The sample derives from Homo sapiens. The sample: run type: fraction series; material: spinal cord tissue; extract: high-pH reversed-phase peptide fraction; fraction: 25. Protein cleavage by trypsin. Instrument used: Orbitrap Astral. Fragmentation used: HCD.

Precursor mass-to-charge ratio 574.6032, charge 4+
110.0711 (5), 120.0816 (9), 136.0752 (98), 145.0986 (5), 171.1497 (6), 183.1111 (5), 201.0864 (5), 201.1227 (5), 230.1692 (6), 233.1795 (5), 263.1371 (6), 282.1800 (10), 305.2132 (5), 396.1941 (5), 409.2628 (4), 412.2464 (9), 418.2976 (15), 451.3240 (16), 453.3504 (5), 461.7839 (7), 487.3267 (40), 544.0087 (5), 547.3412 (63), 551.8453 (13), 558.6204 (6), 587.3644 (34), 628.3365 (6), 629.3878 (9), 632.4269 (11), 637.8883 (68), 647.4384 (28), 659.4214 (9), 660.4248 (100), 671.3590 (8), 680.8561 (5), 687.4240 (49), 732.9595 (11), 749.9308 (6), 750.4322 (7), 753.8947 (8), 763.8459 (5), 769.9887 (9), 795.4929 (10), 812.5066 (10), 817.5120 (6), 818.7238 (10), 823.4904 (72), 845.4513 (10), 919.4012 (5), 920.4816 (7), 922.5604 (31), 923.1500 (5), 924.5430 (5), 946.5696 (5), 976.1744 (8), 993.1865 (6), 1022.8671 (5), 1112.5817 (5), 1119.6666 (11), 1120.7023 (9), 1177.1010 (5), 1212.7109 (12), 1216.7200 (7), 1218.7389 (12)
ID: (+304.21)-LEIYVVTAEGLRPVK(+304.21)
Confidence: 0.99
Modifications: a TMTpro tag on the N-terminus and a TMTpro tag on K15
Chemical formula: C94[13C]14H181N21[15N]4O28
Mass error: -1.0 ppm
Explained intensity: 69%
Backbone bonds with an ion: 11 of 14
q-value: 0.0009
Protein: DNA damage-binding protein 1 (DDB1, Q16531)
Residues: 39-53
Taxon: Homo sapiens
Precursor neutral mass: 2294.384 Da
Stretches of unproven order: G10-R12, P13-V14
Peak annotations: 136.0752 = imm Y | 183.1111 = VT-18 internal | 201.0864 = AE internal | 201.1227 = VT internal | 263.1371 = YV internal | 305.2132 = tag ion | 418.2976 = b1 | 451.3240 = y1 | 487.3267 = y6^2 | 547.3412 = b2 | 551.8453 = y7^2 | 587.3644 = y8^2 | 629.3878 = y9-17^2 | 632.4269 = a3 | 637.8883 = y9^2 | 647.4384 = y3 | 660.4248 = b3 | 687.4240 = y10^2 | 795.4929 = a4 | 823.4904 = b4 | 922.5604 = b5